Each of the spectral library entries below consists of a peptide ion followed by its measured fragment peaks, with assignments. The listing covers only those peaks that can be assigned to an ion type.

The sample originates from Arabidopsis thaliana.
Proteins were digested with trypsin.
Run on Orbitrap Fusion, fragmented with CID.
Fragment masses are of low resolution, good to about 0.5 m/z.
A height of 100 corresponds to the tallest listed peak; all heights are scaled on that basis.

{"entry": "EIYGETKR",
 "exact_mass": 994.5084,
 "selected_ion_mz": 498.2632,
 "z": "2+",
 "peakList": [[215.12, 4, "a2"], [377.17, 12, "y6++"], [404.20, 3, "y3"], [463.09, 3, "b4"], [489.22, 100, "parent-H2O++"], [590.38, 6, "y5"], [753.37, 13, "y6"], [754.24, 2, "y6 iso1"]]}
Certainty: high, 95%

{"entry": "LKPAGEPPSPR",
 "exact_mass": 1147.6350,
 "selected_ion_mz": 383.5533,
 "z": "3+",
 "peakList": [[242.05, 12, "b2"], [272.09, 12, "y2"], [277.08, 100, "y5++"], [298.65, 21, "b6++"], [347.08, 50, "b7++"], [454.23, 18, "y9++"], [456.21, 20, "y4"], [553.29, 30, "y5"], [596.37, 50, "b6"], [597.30, 13, "b6 iso1"]]}
Certainty: very high, 98%